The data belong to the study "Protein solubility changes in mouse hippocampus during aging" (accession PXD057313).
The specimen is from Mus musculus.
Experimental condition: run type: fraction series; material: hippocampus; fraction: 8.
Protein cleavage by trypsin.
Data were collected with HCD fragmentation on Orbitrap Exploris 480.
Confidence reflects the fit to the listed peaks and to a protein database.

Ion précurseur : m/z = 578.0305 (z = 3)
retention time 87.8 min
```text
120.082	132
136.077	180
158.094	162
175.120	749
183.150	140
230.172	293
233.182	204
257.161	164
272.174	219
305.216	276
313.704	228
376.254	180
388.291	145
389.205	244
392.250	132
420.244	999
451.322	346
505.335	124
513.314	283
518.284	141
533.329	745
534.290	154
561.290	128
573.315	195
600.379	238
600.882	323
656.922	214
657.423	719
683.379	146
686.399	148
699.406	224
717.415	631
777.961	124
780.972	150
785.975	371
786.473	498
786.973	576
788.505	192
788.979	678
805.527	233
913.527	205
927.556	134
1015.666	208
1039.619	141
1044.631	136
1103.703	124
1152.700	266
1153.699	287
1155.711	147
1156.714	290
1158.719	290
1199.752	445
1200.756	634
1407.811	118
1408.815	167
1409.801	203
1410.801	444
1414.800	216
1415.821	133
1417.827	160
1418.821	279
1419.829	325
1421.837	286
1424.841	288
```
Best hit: [TMTpro]-DLPSPLPTK[TMTpro]R [very high]
Modifications: a TMTpro tag on the N-terminus and a TMTpro tag on K9
Elemental formula: C66[13C]14H136N16[15N]4O21
Calculated mass: 1731.0540 Da
Precursor error: +9.0 ppm
Matched intensity: 37%
Bonds covered: 5 of 9
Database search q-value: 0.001
From protein: Cold shock domain-containing protein C2 (Csdc2, Q91YQ3)
Organism: Mus musculus
Observed mass: 1731.070 Da
Stretches of unproven order: P3-S4, P5-L6, P7-K9
Explained peaks:
* 420.244 = b1
* 175.120 = y1
* 533.329 = b2
* 1200.756 = y8+i
* 717.415 = b4
* 1199.752 = y8
* 600.882 = y8^2+i
* 305.216 = whole tag
* 600.379 = y8^2
* 805.527 = y4
* 699.406 = b4-H2O
* 656.922 = y9^2
* 1015.666 = y6
* 788.505 = y4-NH3
* 158.094 = y1-NH3
* 927.556 = b6
* 392.250 = a1
* 505.335 = a2